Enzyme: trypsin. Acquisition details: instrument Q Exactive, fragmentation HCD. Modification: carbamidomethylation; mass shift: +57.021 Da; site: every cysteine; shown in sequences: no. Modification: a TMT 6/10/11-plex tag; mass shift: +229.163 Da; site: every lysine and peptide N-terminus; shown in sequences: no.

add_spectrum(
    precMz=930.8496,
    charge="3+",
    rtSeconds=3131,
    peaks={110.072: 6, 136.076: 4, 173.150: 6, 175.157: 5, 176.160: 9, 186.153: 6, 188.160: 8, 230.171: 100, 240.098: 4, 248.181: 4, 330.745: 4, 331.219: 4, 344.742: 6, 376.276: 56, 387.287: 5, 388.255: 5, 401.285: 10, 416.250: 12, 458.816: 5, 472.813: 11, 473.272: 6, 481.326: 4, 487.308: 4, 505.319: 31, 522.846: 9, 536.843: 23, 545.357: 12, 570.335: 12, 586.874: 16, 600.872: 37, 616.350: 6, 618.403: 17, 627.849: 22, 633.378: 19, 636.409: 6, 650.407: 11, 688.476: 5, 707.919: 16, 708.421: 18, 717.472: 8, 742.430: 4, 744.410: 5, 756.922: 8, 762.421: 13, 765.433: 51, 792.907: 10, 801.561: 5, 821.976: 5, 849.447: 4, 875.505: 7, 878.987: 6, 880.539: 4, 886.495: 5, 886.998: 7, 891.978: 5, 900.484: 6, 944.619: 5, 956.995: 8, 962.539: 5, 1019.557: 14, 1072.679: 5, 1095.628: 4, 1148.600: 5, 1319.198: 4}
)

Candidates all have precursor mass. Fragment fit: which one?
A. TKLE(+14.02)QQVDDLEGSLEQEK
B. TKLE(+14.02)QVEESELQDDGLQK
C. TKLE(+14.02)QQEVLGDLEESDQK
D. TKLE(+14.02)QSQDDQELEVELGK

The answer is TKLE(+14.02)QQVDDLEGSLEQEK, option A. Matched b and y ion counts: 23 for A, 10 for B, 11 for C and 10 for D.

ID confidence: 90%
Labelled peaks: 230.171 -> whole tag | 331.219 -> b1 | 344.742 -> b2^2+ | 376.276 -> y1 | 401.285 -> b3^2+ | 472.813 -> b4^2+ | 487.308 -> y2-H2O | 505.319 -> y2 | 536.843 -> b5^2+ | 600.872 -> b6^2+ | 616.350 -> y3-NH3 | 633.378 -> y3 | 650.407 -> b7^2+ | 688.476 -> b2 | 707.919 -> b8^2+ | 708.421 -> b8^2+ isotope | 744.410 -> y4-H2O | 756.922 -> b9-NH3^2+ | 762.421 -> y4 | 765.433 -> b9^2+ | 801.561 -> b3 | 821.976 -> b10^2+ | 875.505 -> y5 | 886.495 -> b11^2+ | 886.998 -> b11^2+ isotope | 944.619 -> b4 | 962.539 -> y6 | 1019.557 -> y7 | 1072.679 -> b5 | 1148.600 -> y8